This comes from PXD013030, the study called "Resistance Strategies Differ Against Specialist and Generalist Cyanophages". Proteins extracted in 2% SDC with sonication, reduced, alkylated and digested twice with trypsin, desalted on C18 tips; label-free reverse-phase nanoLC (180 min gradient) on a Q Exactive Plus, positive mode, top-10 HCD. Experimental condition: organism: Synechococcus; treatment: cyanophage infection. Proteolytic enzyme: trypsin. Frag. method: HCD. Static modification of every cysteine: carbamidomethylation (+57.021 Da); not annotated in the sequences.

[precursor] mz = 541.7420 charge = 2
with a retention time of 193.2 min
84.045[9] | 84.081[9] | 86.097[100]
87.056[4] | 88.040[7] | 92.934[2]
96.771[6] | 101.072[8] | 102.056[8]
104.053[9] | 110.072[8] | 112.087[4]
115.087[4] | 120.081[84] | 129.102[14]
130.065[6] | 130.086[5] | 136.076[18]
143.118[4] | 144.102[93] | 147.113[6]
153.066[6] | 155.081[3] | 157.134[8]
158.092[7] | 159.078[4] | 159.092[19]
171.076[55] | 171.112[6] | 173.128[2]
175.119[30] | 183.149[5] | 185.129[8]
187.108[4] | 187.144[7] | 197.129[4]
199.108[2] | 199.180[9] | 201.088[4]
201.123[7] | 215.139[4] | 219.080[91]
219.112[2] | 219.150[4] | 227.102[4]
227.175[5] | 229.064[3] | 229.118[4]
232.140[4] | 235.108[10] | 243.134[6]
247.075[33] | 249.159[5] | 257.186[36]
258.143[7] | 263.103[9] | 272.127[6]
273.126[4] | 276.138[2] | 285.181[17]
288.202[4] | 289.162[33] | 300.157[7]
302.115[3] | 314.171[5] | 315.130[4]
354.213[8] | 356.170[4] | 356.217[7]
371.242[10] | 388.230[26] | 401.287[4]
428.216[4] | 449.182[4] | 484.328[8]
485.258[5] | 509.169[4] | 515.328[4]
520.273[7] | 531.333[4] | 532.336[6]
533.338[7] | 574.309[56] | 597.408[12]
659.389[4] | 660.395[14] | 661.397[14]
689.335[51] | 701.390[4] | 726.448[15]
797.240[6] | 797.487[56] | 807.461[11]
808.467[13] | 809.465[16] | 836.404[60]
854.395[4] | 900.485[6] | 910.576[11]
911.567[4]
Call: DMFDWVGGR 99%
Molecular formula: C48H67N13O14S | Calculated mass: 1081.4651 Da | Mass error: +4.0 ppm | Share of listed intensity explained: 38% | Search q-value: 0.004 | Neutral mass: 1081.469 Da | Order taken from the database: D1-M2
Annotation: 175.119 (y1) | 232.140 (y2) | 289.162 (y3) | 388.230 (y4) | 574.309 (y5) | 689.335 (y6) | 836.404 (y7) | 247.075 (b2) | 509.169 (b4) | 158.092 (y1-NH3) | 229.064 (b2-H2O) | 88.040 (a1) | 219.080 (a2) | 449.182 (int FDW) | 104.053 (immonium M) | 112.087 (immonium R-NH3) | 120.081 (immonium F) | 159.092 (immonium W)